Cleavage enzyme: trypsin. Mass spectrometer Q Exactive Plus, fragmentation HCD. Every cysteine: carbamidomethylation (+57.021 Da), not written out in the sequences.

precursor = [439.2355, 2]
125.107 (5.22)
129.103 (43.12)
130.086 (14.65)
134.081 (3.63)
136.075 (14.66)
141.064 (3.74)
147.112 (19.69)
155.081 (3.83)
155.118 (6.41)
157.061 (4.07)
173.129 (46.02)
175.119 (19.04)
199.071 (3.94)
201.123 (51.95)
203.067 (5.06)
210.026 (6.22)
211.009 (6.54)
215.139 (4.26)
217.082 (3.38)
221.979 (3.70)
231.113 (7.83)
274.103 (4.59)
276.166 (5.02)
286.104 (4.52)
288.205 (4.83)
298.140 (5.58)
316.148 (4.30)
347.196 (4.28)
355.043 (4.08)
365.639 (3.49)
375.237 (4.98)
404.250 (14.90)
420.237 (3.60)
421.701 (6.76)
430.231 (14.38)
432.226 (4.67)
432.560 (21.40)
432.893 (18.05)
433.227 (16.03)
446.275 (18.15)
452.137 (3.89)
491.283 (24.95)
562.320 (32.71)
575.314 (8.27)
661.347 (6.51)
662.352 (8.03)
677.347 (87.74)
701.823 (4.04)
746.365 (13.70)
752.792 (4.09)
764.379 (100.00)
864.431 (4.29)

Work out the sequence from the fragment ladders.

Precursor m/z 439.2355, charge 2+, neutral mass 876.456 Da.

y fragments, read from the C-terminus, starting with one water and one proton (19.018):
y1 147.112: +128.094 = K
y 404.250: +257.138 = tentatively E + K, or R + T, order unknown
y 491.283: +87.033 = S
y 562.320: +71.037 = A
y 677.347: +115.027 = D
y 764.379: +87.032 = S
The gap from the last y ion to the whole peptide (MH+) is 113.08, which corresponds to L/I

b series, N-terminal end first, starting from the mass of a proton (1.007):
b2 201.123: +200.116 = tentatively L/I + S, or T + V, order unknown
b3 316.148: +115.025 = D

Combined: LSDAS{257.138}K. These steps give only the mass of each gap. I and L are not distinguished.

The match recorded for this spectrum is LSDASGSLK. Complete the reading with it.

The gap of 257.138 is GSL, calculated 257.138.
The whole peptide comes to 876.455 Da, against 876.456 measured.

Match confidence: high
Peaks accounted for:
y1-H2O	129.103
y1-NH3	130.086
y1	147.112
a2	173.129
b2	201.123
internal SD	203.067
internal SDA	274.103
b3-H2O	298.140
b3	316.148
y4	404.250
prec-H2O 2+	430.231
y5	491.283
y6	562.320
y7	677.347
y8-H2O	746.365
y8	764.379